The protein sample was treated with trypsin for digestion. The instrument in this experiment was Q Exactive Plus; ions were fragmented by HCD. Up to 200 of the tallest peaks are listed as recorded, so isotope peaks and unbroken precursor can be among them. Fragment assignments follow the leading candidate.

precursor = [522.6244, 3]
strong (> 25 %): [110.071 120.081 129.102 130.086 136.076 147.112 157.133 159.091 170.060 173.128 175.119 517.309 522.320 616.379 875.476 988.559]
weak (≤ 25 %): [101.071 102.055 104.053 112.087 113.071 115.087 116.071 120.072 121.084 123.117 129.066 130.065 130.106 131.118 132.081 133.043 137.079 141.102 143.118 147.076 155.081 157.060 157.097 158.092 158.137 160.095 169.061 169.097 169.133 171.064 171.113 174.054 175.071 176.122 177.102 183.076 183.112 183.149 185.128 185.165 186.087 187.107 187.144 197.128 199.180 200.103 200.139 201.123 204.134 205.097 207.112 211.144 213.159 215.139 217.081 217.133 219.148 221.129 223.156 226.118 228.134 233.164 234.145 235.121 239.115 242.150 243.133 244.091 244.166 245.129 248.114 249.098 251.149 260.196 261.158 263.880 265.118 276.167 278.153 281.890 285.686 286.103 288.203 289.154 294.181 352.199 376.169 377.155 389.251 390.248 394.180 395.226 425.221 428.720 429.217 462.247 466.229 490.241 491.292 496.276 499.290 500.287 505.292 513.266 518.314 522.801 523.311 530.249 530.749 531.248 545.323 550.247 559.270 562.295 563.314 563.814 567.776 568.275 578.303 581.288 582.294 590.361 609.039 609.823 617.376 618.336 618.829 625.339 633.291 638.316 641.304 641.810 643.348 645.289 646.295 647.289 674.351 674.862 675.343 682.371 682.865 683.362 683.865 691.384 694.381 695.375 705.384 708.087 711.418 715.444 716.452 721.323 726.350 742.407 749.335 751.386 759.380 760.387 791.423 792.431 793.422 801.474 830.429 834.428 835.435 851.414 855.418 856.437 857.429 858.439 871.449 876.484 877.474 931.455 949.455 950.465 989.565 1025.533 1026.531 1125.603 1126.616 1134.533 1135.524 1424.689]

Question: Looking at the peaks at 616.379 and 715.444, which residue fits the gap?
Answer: A gap of 99.065 fits valine (V), residue mass 99.068.

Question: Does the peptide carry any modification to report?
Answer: Yes. Mods: carbamidomethylation on C7.

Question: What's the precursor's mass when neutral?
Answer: Multiplying (m/z − 1.00728) by 3 gives a neutral mass of 1564.851 Da.

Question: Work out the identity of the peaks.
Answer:
imm Q: 101.071
imm H: 110.071
imm R-17: 112.087
imm C(cam): 133.043
a2: 157.133
y1-17: 158.092
a2 isotope: 158.137
y1: 175.119
y1 isotope: 176.122
b2: 185.128
y2: 276.167
y3: 389.251
int. QQH: 394.180
y4-17: 500.287
y4: 517.309
y4 isotope: 518.314
y9(2+): 563.314
y9(2+) isotope: 563.814
b5: 578.303
y5: 616.379
y10-18(2+): 618.336
y10-17(2+): 618.829
y11-18(2+): 682.371
b6: 691.384
y6: 715.444
y6 isotope: 716.452
b7: 851.414
y7: 875.476
y7 isotope: 876.484
y8: 988.559
y8 isotope: 989.565

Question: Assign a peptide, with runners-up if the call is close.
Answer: ALQQHLC[+57.0215]VVQLTR [almost certain]

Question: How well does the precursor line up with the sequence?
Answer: Theoretical m/z 522.6242; mass error +0.4 ppm.

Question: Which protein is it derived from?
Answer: N-alpha-acetyltransferase 25, NatB auxiliary subunit (NAA25, Q14CX7), residues 410 to 422.

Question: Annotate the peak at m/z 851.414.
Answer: m/z 851.414 is identified as b7, representing the first 7 residues (ALQQHLC), charge 1+.

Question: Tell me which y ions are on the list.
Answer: y1, y2, y3, y4, y5, y6, y7, y8 and y9.